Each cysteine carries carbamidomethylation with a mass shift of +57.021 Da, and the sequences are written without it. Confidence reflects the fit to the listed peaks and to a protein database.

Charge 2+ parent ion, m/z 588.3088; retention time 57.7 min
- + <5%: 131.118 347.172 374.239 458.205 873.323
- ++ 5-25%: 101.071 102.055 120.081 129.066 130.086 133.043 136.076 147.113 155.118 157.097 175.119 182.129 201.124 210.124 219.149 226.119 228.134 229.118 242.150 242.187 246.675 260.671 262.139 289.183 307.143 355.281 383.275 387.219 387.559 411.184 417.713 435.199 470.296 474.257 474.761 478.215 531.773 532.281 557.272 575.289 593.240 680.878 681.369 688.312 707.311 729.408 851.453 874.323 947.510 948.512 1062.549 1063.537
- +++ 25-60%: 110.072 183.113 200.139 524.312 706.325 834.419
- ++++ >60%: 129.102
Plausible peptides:
  LDIKLDSEDK [99%]
Explained intensity: 45%
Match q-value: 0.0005
Neutral mass: 1174.603 Da
Residues whose order the peaks leave open: S7-E8
Peak assignments:
immonium E	102.055
y1-H2O	129.102
y1-NH3	130.086
y1	147.113
a2	201.124
b2	229.118
y2	262.139
y7(2+)	417.713
b4	470.296
y8(2+)	474.257
y8(2+) isotope	474.761
y4	478.215
y9(2+)	531.773
y5	593.240
y6-H2O	688.312
y6	706.325
y7	834.419
y8	947.510

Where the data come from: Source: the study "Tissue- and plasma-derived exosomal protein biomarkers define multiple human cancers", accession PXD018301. Species in the dataset: Homo sapiens and Mus musculus. Experimental condition: material: exosomes from cell culture supernatant; extract: sequential ultracentrifugation, tryptic digest. Digested with trypsin. Fragmentation | HCD.